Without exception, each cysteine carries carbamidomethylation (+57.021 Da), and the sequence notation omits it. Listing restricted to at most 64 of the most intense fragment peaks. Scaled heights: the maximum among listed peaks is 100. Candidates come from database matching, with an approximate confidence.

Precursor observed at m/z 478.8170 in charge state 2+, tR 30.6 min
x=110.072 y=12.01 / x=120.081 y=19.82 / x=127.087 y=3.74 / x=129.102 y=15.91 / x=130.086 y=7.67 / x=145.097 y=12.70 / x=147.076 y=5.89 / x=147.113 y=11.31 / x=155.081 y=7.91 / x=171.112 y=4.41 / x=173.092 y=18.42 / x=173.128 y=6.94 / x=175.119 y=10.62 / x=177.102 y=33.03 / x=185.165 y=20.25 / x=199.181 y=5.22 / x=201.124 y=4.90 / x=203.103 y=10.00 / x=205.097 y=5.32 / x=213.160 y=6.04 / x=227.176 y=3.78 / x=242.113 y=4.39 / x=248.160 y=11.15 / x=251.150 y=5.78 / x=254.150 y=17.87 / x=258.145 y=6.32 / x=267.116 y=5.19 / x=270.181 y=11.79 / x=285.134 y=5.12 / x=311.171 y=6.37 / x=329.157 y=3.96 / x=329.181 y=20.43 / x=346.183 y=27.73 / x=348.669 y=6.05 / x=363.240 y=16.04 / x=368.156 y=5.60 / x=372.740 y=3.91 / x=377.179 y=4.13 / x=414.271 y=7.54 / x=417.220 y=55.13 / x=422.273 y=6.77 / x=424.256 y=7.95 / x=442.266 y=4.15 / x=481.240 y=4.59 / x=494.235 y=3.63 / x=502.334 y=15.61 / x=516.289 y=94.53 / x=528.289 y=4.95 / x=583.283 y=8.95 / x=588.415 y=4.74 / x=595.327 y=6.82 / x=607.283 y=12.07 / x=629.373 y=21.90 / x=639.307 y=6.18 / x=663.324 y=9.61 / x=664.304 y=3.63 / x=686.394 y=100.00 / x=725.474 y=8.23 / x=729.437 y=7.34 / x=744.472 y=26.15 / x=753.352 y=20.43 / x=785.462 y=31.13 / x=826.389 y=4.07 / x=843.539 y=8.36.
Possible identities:
- IVK[GG]TILR | fairly high
Modified residues: a diglycine remnant of ubiquitin on K3
Elemental formula: C43H81N13O11
Calculated mass: 955.6179 Da
Mass error: +1.7 ppm
Matched intensity: 11%
Precursor neutral mass: 955.619 Da
Annotation:
- 175.119: y1
- 185.165: a2
- 213.160: b2
- 372.740: y5++
- 422.273: y6++
- 502.334: y4
- 744.472: y5
- 843.539: y6
Apparently also in the isolation window: ATVGIVAGGGR/2 at m/z 479.28, with b2 173.092, b4 329.181, y4 346.183, y5 417.220, b5 442.266, y6 516.289, y7 629.373, y8 686.394, y9 785.462

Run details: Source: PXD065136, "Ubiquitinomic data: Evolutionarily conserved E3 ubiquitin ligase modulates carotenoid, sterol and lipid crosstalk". organism=Phaffia rhodozyma. Digestion of the proteins employed trypsin. Fragment spectra were generated by HCD and measured on Q Exactive HF-X.